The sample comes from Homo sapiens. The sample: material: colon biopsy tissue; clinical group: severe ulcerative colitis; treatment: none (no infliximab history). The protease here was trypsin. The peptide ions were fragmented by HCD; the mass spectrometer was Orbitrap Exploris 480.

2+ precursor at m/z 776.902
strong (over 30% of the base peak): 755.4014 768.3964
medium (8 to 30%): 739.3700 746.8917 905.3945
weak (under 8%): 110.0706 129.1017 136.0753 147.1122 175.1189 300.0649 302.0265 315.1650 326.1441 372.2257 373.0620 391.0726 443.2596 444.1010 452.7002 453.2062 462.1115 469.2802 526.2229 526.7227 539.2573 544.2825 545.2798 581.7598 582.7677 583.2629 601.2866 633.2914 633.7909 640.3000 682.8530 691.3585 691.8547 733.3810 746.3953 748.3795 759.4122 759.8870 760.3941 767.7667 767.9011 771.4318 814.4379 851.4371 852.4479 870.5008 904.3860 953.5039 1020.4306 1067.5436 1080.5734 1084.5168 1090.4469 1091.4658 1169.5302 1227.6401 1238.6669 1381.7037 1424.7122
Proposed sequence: KGEK(carb)NTIVTSYNR (favoured, 80%); or K(carb)GEKNTIVTSYNR (outside chance, 5%)
Too few site-determining ions to place the modification firmly.
Source protein: Aconitate hydratase, mitochondrial (ACO2, Q99798); Precursor neutral mass: 1551.789 Da
Peak assignments, assuming the first: 768.3964 parent-17^2+; 739.3700 y6; 1067.5436 y9; 640.3000 y5; 953.5039 y8; 852.4479 y7; 175.1189 y1; 539.2573 y4; 315.1650 b3; 767.9011 parent-18^2+; 1424.7122 y12; 814.4379 b7; 136.0753 imm. Y; 1238.6669 y10